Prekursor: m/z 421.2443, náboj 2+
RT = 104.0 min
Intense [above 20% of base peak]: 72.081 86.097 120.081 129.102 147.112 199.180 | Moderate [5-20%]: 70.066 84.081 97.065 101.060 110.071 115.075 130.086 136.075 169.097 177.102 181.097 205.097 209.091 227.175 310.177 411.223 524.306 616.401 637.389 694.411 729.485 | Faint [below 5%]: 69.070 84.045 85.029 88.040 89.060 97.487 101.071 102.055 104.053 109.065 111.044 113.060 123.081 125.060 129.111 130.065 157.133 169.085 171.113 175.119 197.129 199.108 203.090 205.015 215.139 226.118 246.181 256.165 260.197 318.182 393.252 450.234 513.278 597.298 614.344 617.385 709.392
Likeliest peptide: FGLLTYK
Reliability: 99%
Other contenders: none close
Explained intensity: 66%
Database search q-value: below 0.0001
Stretches of unproven order: none
Fragment annotation: 84.081 [immonium K-NH3], 86.097 [immonium L/I], 120.081 [immonium F], 129.102 [y_1-H2O], 130.086 [y_1-NH3], 136.075 [immonium Y], 147.112 [y_1], 171.113 [int. GL], 177.102 [a_2], 197.129 [int. LT-H2O], 199.180 [int. LL-CO], 205.097 [b_2], 215.139 [int. LT], 227.175 [int. LL], 310.177 [y_2], 318.182 [b_3], 411.223 [y_3], 524.306 [y_4], 637.389 [y_5], 694.411 [y_6]

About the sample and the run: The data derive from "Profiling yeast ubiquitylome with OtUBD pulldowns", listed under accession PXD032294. Species of origin: Saccharomyces cerevisiae. Sample conditions: material: whole cell lysate, affinity pulldown eluate; medium: YPD; time: mid-exponential phase. The enzyme used for digestion was trypsin. Measurements were performed with Q Exactive as the instrument.